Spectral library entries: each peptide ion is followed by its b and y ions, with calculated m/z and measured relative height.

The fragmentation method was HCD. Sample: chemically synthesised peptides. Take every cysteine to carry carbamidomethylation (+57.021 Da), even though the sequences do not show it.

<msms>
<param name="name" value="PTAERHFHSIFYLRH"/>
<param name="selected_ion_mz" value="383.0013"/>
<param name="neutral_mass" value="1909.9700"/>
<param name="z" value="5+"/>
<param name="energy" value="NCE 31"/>
<peaks>
  <ion mz="156.077" intensity="958" ann="y1"/>
  <ion mz="199.108" intensity="77" ann="b2"/>
  <ion mz="213.135" intensity="61" ann="y3²⁺"/>
  <ion mz="270.145" intensity="19" ann="b3"/>
  <ion mz="278.148" intensity="25" ann="b5²⁺"/>
  <ion mz="294.666" intensity="130" ann="y4²⁺"/>
  <ion mz="312.178" intensity="465" ann="y2"/>
  <ion mz="326.163" intensity="84" ann="b8³⁺"/>
  <ion mz="346.677" intensity="170" ann="b6²⁺"/>
  <ion mz="355.174" intensity="80" ann="b9³⁺"/>
  <ion mz="358.194" intensity="91" ann="y8³⁺"/>
  <ion mz="368.200" intensity="204" ann="y5²⁺"/>
  <ion mz="399.187" intensity="17" ann="b4"/>
  <ion mz="407.217" intensity="44" ann="y9³⁺"/>
  <ion mz="420.212" intensity="69" ann="b7²⁺"/>
  <ion mz="425.262" intensity="1000" ann="y3"/>
  <ion mz="468.259" intensity="76" ann="y7²⁺"/>
  <ion mz="488.741" intensity="127" ann="b8²⁺"/>
  <ion mz="532.257" intensity="219" ann="b9²⁺"/>
  <ion mz="536.788" intensity="56" ann="y8²⁺"/>
  <ion mz="547.951" intensity="73" ann="y12³⁺"/>
  <ion mz="555.289" intensity="87" ann="b5"/>
  <ion mz="571.630" intensity="53" ann="y13³⁺"/>
  <ion mz="588.325" intensity="947" ann="y4"/>
  <ion mz="588.799" intensity="32" ann="b10²⁺"/>
  <ion mz="662.333" intensity="23" ann="b11²⁺"/>
  <ion mz="692.347" intensity="140" ann="b6"/>
  <ion mz="735.394" intensity="713" ann="y5"/>
  <ion mz="839.416" intensity="86" ann="b7"/>
  <ion mz="848.478" intensity="50" ann="y6"/>
  <ion mz="935.510" intensity="104" ann="y7"/>
  <ion mz="1072.569" intensity="14" ann="y8"/>
</peaks>
</msms>

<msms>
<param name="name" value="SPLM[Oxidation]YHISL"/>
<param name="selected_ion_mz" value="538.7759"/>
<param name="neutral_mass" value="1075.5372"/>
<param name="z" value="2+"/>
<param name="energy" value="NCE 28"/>
<peaks>
  <ion mz="110.071" intensity="17" ann="immonium H"/>
  <ion mz="132.102" intensity="141" ann="y1"/>
  <ion mz="185.092" intensity="365" ann="b2"/>
  <ion mz="219.134" intensity="697" ann="y2"/>
  <ion mz="298.176" intensity="161" ann="b3"/>
  <ion mz="332.218" intensity="77" ann="y3"/>
  <ion mz="373.171" intensity="390" ann="b6²⁺"/>
  <ion mz="390.191" intensity="13" ann="y6²⁺"/>
  <ion mz="429.713" intensity="513" ann="b7²⁺"/>
  <ion mz="445.212" intensity="139" ann="b4"/>
  <ion mz="446.733" intensity="140" ann="y7²⁺"/>
  <ion mz="469.277" intensity="111" ann="y4"/>
  <ion mz="473.229" intensity="583" ann="b8²⁺"/>
  <ion mz="495.260" intensity="999" ann="y8²⁺"/>
  <ion mz="608.275" intensity="74" ann="b5"/>
  <ion mz="632.340" intensity="212" ann="y5"/>
  <ion mz="745.334" intensity="1000" ann="b6"/>
  <ion mz="779.376" intensity="430" ann="y6"/>
  <ion mz="858.418" intensity="343" ann="b7"/>
  <ion mz="892.460" intensity="484" ann="y7"/>
  <ion mz="945.450" intensity="46" ann="b8"/>
  <ion mz="989.512" intensity="59" ann="y8"/>
</peaks>
</msms>

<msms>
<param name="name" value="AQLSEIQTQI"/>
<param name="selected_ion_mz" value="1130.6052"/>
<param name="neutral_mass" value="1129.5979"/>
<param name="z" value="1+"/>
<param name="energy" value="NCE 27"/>
<peaks>
  <ion mz="200.103" intensity="352" ann="b2"/>
  <ion mz="260.160" intensity="165" ann="y2"/>
  <ion mz="313.187" intensity="457" ann="b3"/>
  <ion mz="361.208" intensity="258" ann="y3"/>
  <ion mz="400.219" intensity="157" ann="b4"/>
  <ion mz="489.267" intensity="453" ann="y4"/>
  <ion mz="529.262" intensity="780" ann="b5"/>
  <ion mz="602.351" intensity="207" ann="y5"/>
  <ion mz="642.346" intensity="1000" ann="b6"/>
  <ion mz="731.393" intensity="41" ann="y6"/>
  <ion mz="770.404" intensity="611" ann="b7"/>
  <ion mz="818.425" intensity="87" ann="y7"/>
  <ion mz="871.452" intensity="576" ann="b8"/>
  <ion mz="931.509" intensity="86" ann="y8"/>
  <ion mz="999.511" intensity="285" ann="b9"/>
</peaks>
</msms>

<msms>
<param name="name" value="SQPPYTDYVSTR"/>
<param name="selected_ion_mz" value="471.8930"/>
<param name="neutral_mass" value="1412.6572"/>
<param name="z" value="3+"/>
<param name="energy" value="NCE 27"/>
<peaks>
  <ion mz="175.119" intensity="115" ann="y1"/>
  <ion mz="216.098" intensity="587" ann="b2"/>
  <ion mz="276.167" intensity="244" ann="y2"/>
  <ion mz="313.151" intensity="137" ann="b3"/>
  <ion mz="363.199" intensity="1000" ann="y3"/>
  <ion mz="410.203" intensity="130" ann="b4"/>
  <ion mz="462.267" intensity="737" ann="y4"/>
  <ion mz="599.791" intensity="619" ann="y10²⁺"/>
  <ion mz="625.330" intensity="307" ann="y5"/>
  <ion mz="740.357" intensity="233" ann="y6"/>
  <ion mz="952.405" intensity="169" ann="b8"/>
</peaks>
</msms>

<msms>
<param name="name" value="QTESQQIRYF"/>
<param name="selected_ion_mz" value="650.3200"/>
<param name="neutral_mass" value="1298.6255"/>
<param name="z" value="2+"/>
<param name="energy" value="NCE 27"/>
<peaks>
  <ion mz="166.086" intensity="139" ann="y1"/>
  <ion mz="230.114" intensity="188" ann="b2"/>
  <ion mz="329.150" intensity="221" ann="y2"/>
  <ion mz="359.156" intensity="63" ann="b3"/>
  <ion mz="427.730" intensity="16" ann="y6²⁺"/>
  <ion mz="446.188" intensity="84" ann="b4"/>
  <ion mz="471.246" intensity="41" ann="y7²⁺"/>
  <ion mz="485.251" intensity="1000" ann="y3"/>
  <ion mz="486.249" intensity="157" ann="b8²⁺"/>
  <ion mz="535.767" intensity="12" ann="y8²⁺"/>
  <ion mz="567.781" intensity="148" ann="b9²⁺"/>
  <ion mz="574.247" intensity="52" ann="b5"/>
  <ion mz="586.291" intensity="29" ann="y9²⁺"/>
  <ion mz="598.335" intensity="640" ann="y4"/>
  <ion mz="702.305" intensity="28" ann="b6"/>
  <ion mz="726.393" intensity="753" ann="y5"/>
  <ion mz="815.389" intensity="14" ann="b7"/>
  <ion mz="854.452" intensity="340" ann="y6"/>
  <ion mz="941.484" intensity="692" ann="y7"/>
  <ion mz="971.490" intensity="61" ann="b8"/>
  <ion mz="1070.526" intensity="651" ann="y8"/>
  <ion mz="1134.554" intensity="11" ann="b9"/>
  <ion mz="1171.574" intensity="171" ann="y9"/>
</peaks>
</msms>

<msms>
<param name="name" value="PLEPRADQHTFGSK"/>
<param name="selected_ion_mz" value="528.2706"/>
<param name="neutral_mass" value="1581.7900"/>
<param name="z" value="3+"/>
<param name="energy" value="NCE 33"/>
<peaks>
  <ion mz="147.113" intensity="108" ann="y1"/>
  <ion mz="211.144" intensity="253" ann="b2"/>
  <ion mz="234.145" intensity="81" ann="y2"/>
  <ion mz="291.166" intensity="162" ann="y3"/>
  <ion mz="338.674" intensity="26" ann="y6²⁺"/>
  <ion mz="340.187" intensity="114" ann="b3"/>
  <ion mz="390.206" intensity="50" ann="b7²⁺"/>
  <ion mz="402.704" intensity="20" ann="y7²⁺"/>
  <ion mz="438.235" intensity="139" ann="y4"/>
  <ion mz="454.235" intensity="27" ann="b8²⁺"/>
  <ion mz="495.736" intensity="7" ann="y9²⁺"/>
  <ion mz="522.765" intensity="71" ann="b9²⁺"/>
  <ion mz="539.282" intensity="156" ann="y5"/>
  <ion mz="573.289" intensity="74" ann="b10²⁺"/>
  <ion mz="573.786" intensity="48" ann="y10²⁺"/>
  <ion mz="622.313" intensity="1000" ann="y11²⁺"/>
  <ion mz="646.823" intensity="17" ann="b11²⁺"/>
  <ion mz="675.333" intensity="42" ann="b12²⁺"/>
  <ion mz="676.341" intensity="65" ann="y6"/>
  <ion mz="686.834" intensity="514" ann="y12²⁺"/>
  <ion mz="718.849" intensity="20" ann="b13²⁺"/>
  <ion mz="743.376" intensity="845" ann="y13²⁺"/>
  <ion mz="779.405" intensity="158" ann="b7"/>
  <ion mz="804.400" intensity="57" ann="y7"/>
  <ion mz="907.463" intensity="83" ann="b8"/>
  <ion mz="990.464" intensity="12" ann="y9"/>
  <ion mz="1044.522" intensity="13" ann="b9"/>
  <ion mz="1243.618" intensity="14" ann="y11"/>
</peaks>
</msms>

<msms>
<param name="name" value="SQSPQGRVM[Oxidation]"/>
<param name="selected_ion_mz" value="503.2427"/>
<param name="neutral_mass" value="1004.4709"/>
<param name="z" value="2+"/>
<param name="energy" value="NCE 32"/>
<peaks>
  <ion mz="166.053" intensity="229" ann="y1"/>
  <ion mz="216.098" intensity="688" ann="b2"/>
  <ion mz="303.130" intensity="198" ann="b3"/>
  <ion mz="352.181" intensity="555" ann="y6²⁺"/>
  <ion mz="395.697" intensity="133" ann="y7²⁺"/>
  <ion mz="478.244" intensity="227" ann="y4"/>
  <ion mz="606.303" intensity="194" ann="y5"/>
  <ion mz="703.356" intensity="1000" ann="y6"/>
  <ion mz="790.388" intensity="719" ann="y7"/>
</peaks>
</msms>

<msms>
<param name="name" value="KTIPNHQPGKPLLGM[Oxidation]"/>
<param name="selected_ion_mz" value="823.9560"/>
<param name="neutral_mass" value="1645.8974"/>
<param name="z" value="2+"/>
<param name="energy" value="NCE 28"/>
<peaks>
  <ion mz="166.053" intensity="148" ann="y1"/>
  <ion mz="223.075" intensity="126" ann="y2"/>
  <ion mz="230.150" intensity="62" ann="b2"/>
  <ion mz="336.159" intensity="198" ann="y3"/>
  <ion mz="343.234" intensity="416" ann="b3"/>
  <ion mz="449.243" intensity="31" ann="y4"/>
  <ion mz="546.296" intensity="890" ann="y5"/>
  <ion mz="547.295" intensity="159" ann="y10²⁺"/>
  <ion mz="551.312" intensity="62" ann="b10²⁺"/>
  <ion mz="554.330" intensity="47" ann="b5"/>
  <ion mz="599.838" intensity="28" ann="b11²⁺"/>
  <ion mz="652.843" intensity="846" ann="y12²⁺"/>
  <ion mz="656.380" intensity="284" ann="b12²⁺"/>
  <ion mz="674.391" intensity="69" ann="y6"/>
  <ion mz="691.389" intensity="194" ann="b6"/>
  <ion mz="709.385" intensity="230" ann="y13²⁺"/>
  <ion mz="712.922" intensity="747" ann="b13²⁺"/>
  <ion mz="731.412" intensity="27" ann="y7"/>
  <ion mz="741.433" intensity="316" ann="b14²⁺"/>
  <ion mz="759.909" intensity="179" ann="y14²⁺"/>
  <ion mz="819.447" intensity="761" ann="b7"/>
  <ion mz="828.465" intensity="1000" ann="y8"/>
  <ion mz="956.523" intensity="95" ann="y9"/>
  <ion mz="973.521" intensity="54" ann="b9"/>
  <ion mz="1093.582" intensity="78" ann="y10"/>
  <ion mz="1101.616" intensity="492" ann="b10"/>
  <ion mz="1207.625" intensity="37" ann="y11"/>
  <ion mz="1304.678" intensity="314" ann="y12"/>
  <ion mz="1311.753" intensity="39" ann="b12"/>
</peaks>
</msms>

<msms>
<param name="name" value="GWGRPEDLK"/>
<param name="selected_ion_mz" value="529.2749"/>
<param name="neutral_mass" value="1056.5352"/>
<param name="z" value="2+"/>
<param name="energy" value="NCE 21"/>
<peaks>
  <ion mz="147.113" intensity="89" ann="y1"/>
  <ion mz="244.108" intensity="17" ann="b2"/>
  <ion mz="260.197" intensity="864" ann="y2"/>
  <ion mz="375.224" intensity="30" ann="y3"/>
  <ion mz="500.764" intensity="19" ann="y8²⁺"/>
  <ion mz="683.326" intensity="22" ann="b6"/>
  <ion mz="798.353" intensity="1000" ann="b7"/>
  <ion mz="814.442" intensity="25" ann="y7"/>
  <ion mz="911.437" intensity="142" ann="b8"/>
</peaks>
</msms>

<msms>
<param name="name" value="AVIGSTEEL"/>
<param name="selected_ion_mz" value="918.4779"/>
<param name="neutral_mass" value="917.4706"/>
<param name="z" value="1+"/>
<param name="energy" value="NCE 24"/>
<peaks>
  <ion mz="171.113" intensity="27" ann="b2"/>
  <ion mz="261.145" intensity="47" ann="y2"/>
  <ion mz="284.197" intensity="39" ann="b3"/>
  <ion mz="341.218" intensity="105" ann="b4"/>
  <ion mz="390.187" intensity="50" ann="y3"/>
  <ion mz="428.250" intensity="191" ann="b5"/>
  <ion mz="491.235" intensity="143" ann="y4"/>
  <ion mz="529.298" intensity="171" ann="b6"/>
  <ion mz="578.267" intensity="113" ann="y5"/>
  <ion mz="635.288" intensity="411" ann="y6"/>
  <ion mz="658.341" intensity="541" ann="b7"/>
  <ion mz="748.372" intensity="930" ann="y7"/>
  <ion mz="787.383" intensity="1000" ann="b8"/>
</peaks>
</msms>

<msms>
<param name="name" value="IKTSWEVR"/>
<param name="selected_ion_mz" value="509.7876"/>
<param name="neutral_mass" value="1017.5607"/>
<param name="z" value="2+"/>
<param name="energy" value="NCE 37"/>
<peaks>
  <ion mz="175.119" intensity="142" ann="y1"/>
  <ion mz="242.186" intensity="89" ann="b2"/>
  <ion mz="274.187" intensity="249" ann="y2"/>
  <ion mz="343.234" intensity="19" ann="b3"/>
  <ion mz="403.230" intensity="28" ann="y3"/>
  <ion mz="453.246" intensity="75" ann="y7²⁺"/>
  <ion mz="589.309" intensity="81" ann="y4"/>
  <ion mz="676.341" intensity="308" ann="y5"/>
  <ion mz="777.389" intensity="1000" ann="y6"/>
  <ion mz="905.484" intensity="102" ann="y7"/>
</peaks>
</msms>

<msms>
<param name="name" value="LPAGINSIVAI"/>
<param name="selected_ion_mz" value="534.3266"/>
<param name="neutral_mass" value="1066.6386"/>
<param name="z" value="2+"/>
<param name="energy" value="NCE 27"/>
<peaks>
  <ion mz="132.102" intensity="885" ann="y1"/>
  <ion mz="203.139" intensity="1000" ann="y2"/>
  <ion mz="302.207" intensity="95" ann="y3"/>
  <ion mz="339.203" intensity="120" ann="b4"/>
  <ion mz="452.287" intensity="58" ann="b5"/>
  <ion mz="566.330" intensity="84" ann="b6"/>
  <ion mz="653.362" intensity="577" ann="b7"/>
  <ion mz="766.446" intensity="811" ann="b8"/>
  <ion mz="865.514" intensity="872" ann="b9"/>
  <ion mz="936.551" intensity="266" ann="b10"/>
</peaks>
</msms>

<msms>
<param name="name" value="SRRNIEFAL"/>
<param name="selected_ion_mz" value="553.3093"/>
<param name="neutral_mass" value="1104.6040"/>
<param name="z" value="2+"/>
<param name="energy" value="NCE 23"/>
<peaks>
  <ion mz="132.102" intensity="145" ann="y1"/>
  <ion mz="203.139" intensity="285" ann="y2"/>
  <ion mz="378.709" intensity="1000" ann="b6²⁺"/>
  <ion mz="452.243" intensity="423" ann="b7²⁺"/>
  <ion mz="479.250" intensity="368" ann="y4"/>
  <ion mz="487.762" intensity="971" ann="b8²⁺"/>
</peaks>
</msms>